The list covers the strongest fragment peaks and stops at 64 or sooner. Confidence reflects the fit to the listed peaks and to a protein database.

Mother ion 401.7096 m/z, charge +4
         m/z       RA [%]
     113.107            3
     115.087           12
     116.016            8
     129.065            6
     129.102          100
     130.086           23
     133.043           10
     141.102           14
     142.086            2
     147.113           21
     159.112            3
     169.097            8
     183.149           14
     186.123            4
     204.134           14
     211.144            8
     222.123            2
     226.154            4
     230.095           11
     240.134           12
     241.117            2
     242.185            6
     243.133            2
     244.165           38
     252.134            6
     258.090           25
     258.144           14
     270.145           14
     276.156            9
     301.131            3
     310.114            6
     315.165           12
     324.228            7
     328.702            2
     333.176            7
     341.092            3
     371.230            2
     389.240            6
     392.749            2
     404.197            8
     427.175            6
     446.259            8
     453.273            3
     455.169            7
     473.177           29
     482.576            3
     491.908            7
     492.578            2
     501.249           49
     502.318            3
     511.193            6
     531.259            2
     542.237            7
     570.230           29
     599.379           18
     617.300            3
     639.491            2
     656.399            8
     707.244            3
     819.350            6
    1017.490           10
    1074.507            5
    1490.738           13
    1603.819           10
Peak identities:
147.113  y1
276.156  y2
389.240  y3
502.318  y4
599.379  y5
392.749  y6^2
617.300  y9^2
1490.738  y11
242.185  b2
371.230  b3
531.259  b4
129.102  y1-H2O
130.086  y1-NH3
258.144  y2-H2O
1603.819  prec
133.043  immonium C(cam)
Best match: LKEC[+57.0215]C[+57.0215]EK[+57.0215]PLLEK [0.30]; LKEC[+57.0215]C[+57.0215]EKPLLE[+57.0215]K [0.30]
Too few site-determining ions to place the modification firmly.
Measured neutral mass: 1602.809 Da

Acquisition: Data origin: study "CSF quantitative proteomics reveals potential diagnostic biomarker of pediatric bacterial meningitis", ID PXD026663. The sample originates from Homo sapiens. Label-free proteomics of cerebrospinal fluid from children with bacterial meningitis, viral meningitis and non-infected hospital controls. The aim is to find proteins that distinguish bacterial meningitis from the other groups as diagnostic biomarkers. Recorded for this sample: material: cerebrospinal fluid. Proteins were cut into peptides with trypsin. The mass spectrometer was Q Exactive. Fragments with a clear isotope pattern were recalculated as singly charged ions.